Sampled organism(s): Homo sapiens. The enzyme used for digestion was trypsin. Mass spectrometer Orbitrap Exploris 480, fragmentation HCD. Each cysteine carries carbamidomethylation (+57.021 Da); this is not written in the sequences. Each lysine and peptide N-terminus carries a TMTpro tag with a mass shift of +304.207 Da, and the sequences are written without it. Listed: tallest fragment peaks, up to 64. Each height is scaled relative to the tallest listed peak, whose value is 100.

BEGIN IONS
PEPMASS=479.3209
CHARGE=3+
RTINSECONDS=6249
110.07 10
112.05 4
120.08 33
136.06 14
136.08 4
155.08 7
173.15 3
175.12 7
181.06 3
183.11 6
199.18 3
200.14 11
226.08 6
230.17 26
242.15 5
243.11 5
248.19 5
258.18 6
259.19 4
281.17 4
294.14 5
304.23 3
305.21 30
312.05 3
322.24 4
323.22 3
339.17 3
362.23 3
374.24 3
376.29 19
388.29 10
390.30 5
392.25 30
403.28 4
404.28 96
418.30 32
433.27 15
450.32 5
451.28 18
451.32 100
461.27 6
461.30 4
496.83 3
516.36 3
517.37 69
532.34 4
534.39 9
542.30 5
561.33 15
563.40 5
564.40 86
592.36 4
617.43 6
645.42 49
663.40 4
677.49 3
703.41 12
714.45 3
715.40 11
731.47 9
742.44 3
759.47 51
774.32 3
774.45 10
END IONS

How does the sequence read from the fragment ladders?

Converting the precursor at m/z 479.3209 (3+) to neutral mass gives 1434.941 Da.

From the C-terminus, the y series, with water plus one proton (19.018) as its origin:
y1 451.32: +432.30 = K(+304.21)
y2 564.40: +113.08 = L/I
y3 677.49: +113.09 = L/I
Spacing between the final y ion and MH+: 758.46 = residues left unassigned

b series, read from the N-terminus, beginning at a proton (1.007):
b1 404.28: +403.27 = V with the terminal +304.21
b2 517.37: +113.09 = L/I
b3 645.42: +128.05 = Q
b4 759.47: +114.05 = N
Subtracting water and the last b ion from MH+: 658.47 = residues left unassigned

Match = VLQNIIK, mass (calc.) = 1434.942 Da. Telling L from I takes more than these masses.

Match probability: 98%
What each peak is:
internal LQ 242.15
internal QN 243.11
whole tag 305.21
a1 376.29
b1 404.28
y1 451.32
b2 517.37
y2 564.40
a3 617.43
b3 645.42
y3 677.49
a4 731.47
b4-NH3 742.44
b4 759.47